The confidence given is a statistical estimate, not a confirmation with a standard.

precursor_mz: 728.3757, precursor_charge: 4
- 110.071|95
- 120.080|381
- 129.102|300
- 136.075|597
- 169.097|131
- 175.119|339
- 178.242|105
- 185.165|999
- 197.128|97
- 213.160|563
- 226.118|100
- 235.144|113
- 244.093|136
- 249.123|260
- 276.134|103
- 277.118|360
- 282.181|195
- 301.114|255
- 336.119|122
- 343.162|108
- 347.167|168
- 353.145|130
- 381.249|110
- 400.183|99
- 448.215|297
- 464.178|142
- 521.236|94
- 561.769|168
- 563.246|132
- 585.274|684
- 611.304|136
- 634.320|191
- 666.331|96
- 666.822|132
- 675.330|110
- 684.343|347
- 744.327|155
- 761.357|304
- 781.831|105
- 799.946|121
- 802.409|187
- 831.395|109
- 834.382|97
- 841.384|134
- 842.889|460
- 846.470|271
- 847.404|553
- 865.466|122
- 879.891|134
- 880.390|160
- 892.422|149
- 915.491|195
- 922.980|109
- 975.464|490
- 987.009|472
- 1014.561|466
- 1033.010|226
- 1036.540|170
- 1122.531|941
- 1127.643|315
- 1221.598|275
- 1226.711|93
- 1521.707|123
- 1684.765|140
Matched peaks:
110.07 Imm-H
120.08 Imm-F
136.08 Imm-Y
169.10 int. PA
175.12 y1
185.17 a2
213.16 b2
244.09 int. DQ
276.13 int. FQ
282.18 int. PAL
301.11 int. GDQ
336.12 int. YGD
343.16 int. IDN
347.17 y3
381.25 int. PALV
400.18 int. GDQV
448.22 y4
464.18 int. YGDQ
521.24 int. DNKY
561.77 y9++
585.27 y5
611.30 y10++
666.33 y6-H2O
666.82 y11-NH3++
675.33 y11++
684.34 y6
761.36 y13++
834.38 y14-NH3++
842.89 y14++
846.47 b7
847.40 y7
892.42 y15++
975.46 y8
1014.56 b9
1033.01 y18++
1122.53 y9
1127.64 b10
1221.60 y10
1226.71 b11
1521.71 y13
1684.77 y14
Ranking:
- VIIDNKYPALVYGDQVFQYVHTGDR - 0.99
PTMs: none
Molecular formula: C134H200N34O39
Matched intensity: 74%
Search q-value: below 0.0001
Measured neutral mass: 2909.474 Da
Residues the ladder does not order: V1-I2, I3-Y7, P8-A9, G13-D14, G23-D24

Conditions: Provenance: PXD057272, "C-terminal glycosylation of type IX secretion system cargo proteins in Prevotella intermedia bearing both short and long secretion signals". The sample derives from Prevotella intermedia ATCC 25611 = DSM 20706. Recorded for this sample: strain: ATCC 25611; medium: brain-heart infusion and tryptic soy broth with hemin, vitamin K and cysteine; time: 24 h growth. Digestion was done with trypsin. Instrument: Orbitrap Fusion Lumos.